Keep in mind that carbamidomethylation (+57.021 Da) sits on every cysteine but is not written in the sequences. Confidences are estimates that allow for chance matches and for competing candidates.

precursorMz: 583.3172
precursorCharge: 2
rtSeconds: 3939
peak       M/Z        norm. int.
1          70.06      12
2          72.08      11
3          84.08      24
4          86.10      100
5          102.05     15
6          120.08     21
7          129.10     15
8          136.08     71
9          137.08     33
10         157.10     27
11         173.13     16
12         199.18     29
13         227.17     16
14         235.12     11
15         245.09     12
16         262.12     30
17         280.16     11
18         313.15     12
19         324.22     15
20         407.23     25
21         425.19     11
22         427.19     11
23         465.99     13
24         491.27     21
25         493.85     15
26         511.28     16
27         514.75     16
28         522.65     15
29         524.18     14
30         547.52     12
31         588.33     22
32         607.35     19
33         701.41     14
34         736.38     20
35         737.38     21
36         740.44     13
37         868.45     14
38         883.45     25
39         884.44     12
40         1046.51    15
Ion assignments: y7 (868.45) | y8²⁺ +I (491.27) | y1-H2O (129.10) | a2 (157.10) | imm. P (70.06) | imm. L/I (86.10) | imm. F (120.08)
Peptide call: SPILFNEAFK 0.60

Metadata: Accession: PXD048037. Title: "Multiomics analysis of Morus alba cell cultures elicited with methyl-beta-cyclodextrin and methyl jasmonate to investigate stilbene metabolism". The biological source of the sample is Morus alba. Experimental condition: material: suspension culture cells; extract: total protein, phenol extraction, tryptic digest; treatment: control (unelicited); time: 24 h. The protease used was trypsin. Spectra were acquired by CID fragmentation; the instrument was 6550 iFunnel Q-TOF LC/MS.